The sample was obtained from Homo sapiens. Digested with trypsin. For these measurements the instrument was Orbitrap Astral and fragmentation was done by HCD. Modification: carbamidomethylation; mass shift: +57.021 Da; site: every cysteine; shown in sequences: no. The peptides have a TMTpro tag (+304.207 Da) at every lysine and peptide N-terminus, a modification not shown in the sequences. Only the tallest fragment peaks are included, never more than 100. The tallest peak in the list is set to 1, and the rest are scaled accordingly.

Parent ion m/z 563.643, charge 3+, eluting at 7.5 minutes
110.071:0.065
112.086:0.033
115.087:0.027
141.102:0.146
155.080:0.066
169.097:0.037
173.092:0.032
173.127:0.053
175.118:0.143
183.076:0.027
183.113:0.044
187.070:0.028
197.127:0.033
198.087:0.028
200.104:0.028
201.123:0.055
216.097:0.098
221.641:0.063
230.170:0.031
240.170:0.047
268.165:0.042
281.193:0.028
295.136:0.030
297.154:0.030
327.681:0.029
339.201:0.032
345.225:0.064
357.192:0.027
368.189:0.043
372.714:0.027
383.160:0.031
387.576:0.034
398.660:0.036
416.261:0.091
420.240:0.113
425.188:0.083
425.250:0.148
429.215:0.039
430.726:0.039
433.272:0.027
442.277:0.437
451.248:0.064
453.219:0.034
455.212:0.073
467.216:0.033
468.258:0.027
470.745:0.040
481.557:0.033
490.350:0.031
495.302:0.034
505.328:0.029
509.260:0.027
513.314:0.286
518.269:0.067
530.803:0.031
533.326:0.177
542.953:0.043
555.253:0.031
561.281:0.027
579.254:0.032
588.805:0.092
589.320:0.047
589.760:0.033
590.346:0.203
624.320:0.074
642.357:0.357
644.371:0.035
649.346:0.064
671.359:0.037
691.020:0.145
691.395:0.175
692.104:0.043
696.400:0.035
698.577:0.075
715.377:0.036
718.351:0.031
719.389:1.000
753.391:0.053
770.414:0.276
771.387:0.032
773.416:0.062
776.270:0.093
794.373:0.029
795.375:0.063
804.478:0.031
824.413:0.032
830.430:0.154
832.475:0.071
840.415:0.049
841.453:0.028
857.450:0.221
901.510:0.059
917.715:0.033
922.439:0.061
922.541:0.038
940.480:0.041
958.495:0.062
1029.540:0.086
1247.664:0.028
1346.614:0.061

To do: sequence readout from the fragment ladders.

Given a precursor m/z of 563.643 and a charge of 3+, the neutral mass equals 1687.907 Da.

Reading the y ions from the C-terminus, with water plus a proton (19.018) as the start:
y1 175.118: +156.100 = R
y3 345.225: +170.107 = a mass that would fit A + V, or G + L/I
y4 442.277: +97.052 = P
y5 513.314: +71.037 = A
y6 642.357: +129.043 = E
y7 770.414: +128.057 = Q
y8 857.450: +87.036 = S
Going from the last y ion to the whole peptide (MH+): 831.46 = an unassigned stretch

b series, N-terminal residue first, counted from a proton (1.007):
b1 420.240: +419.233 = D with the terminal +304.21
b2 533.326: +113.086 = L/I
b3 590.346: +57.020 = G
b4 719.389: +129.043 = E
b5 832.475: +113.086 = L/I

The steps fix DLGELSQEAP{170.107}R, where a mass stands for residues that they leave open. Read L as L or I.

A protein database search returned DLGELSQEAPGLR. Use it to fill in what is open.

GL weighs 170.106, for the gap of 170.107.
The whole peptide comes to 1687.907 Da, against 1687.907 measured.

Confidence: almost certain
Fragment annotation:
b4: 719.389
y4: 442.277
y6: 642.357
y5: 513.314
y7: 770.414
y8: 857.450
b3: 590.346
b2: 533.326
a4: 691.395
y4-NH3: 425.250
int AP-CO: 141.102
y1: 175.118
b1: 420.240
int SQ: 216.097
b7-H2O: 1029.540
b5: 832.475
int PG: 155.080
y3: 345.225
y4++: 221.641
int LS: 201.123
y7-NH3: 753.391
int LS-CO: 173.127
y8-NH3: 840.415
int LS-H2O: 183.113
int PGL: 268.165
int AP: 169.097
R-NH3 immonium: 112.086
int APGL: 339.201
a5: 804.478
a2: 505.328
int SQ-H2O: 198.087
int GE: 187.070